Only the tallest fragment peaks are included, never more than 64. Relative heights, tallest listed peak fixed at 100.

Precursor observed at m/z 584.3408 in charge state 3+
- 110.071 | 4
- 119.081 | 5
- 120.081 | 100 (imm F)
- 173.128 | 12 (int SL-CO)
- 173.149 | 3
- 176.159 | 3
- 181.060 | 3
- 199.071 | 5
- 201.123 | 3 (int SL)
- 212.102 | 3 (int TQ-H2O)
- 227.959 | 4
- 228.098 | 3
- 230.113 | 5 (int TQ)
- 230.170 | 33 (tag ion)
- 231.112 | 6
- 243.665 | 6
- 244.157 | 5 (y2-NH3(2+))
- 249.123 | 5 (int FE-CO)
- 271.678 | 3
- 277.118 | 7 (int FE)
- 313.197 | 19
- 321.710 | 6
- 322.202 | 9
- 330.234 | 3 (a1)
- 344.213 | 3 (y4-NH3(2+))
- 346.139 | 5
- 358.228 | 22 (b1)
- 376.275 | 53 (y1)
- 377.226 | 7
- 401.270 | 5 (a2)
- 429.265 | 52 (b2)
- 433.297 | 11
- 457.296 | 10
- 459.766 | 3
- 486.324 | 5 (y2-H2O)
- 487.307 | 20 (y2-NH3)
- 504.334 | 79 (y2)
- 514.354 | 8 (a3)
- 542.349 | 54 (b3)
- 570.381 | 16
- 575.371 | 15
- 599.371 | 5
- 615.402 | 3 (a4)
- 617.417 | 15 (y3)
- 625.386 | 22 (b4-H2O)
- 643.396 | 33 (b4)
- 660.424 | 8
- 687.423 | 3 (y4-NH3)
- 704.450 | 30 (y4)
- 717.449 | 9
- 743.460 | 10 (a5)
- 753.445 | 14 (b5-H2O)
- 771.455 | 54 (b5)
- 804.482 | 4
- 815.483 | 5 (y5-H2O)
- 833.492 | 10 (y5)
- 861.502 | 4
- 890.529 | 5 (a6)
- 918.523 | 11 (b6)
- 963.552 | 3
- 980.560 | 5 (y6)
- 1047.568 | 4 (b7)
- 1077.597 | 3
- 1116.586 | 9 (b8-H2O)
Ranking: {"(tmt)-QALTQFESLQK(tmt)": "99%"}
Theoretical neutral mass: 1750.0031 Da
Precursor mass error: -1.4 ppm
Matched intensity: 80%
Cleavages seen: 10 of 10
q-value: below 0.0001
Organism: Drosophila melanogaster
Neutral mass: 1750.001 Da
Residues the ladder does not order: none

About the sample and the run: The sample was sourced from Drosophila melanogaster. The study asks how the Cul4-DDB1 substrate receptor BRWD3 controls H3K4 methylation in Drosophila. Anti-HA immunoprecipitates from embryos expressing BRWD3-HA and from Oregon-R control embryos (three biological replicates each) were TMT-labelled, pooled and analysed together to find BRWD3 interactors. The sample: material: embryos; time: 18-24 h after egg laying; extract: anti-HA immunoprecipitation; mixed conditions: BRWD3-HA IP and Oregon-R control IP, 3 replicates each. Protein cleavage by trypsin. Acquisition details: instrument Orbitrap Fusion, fragmentation HCD.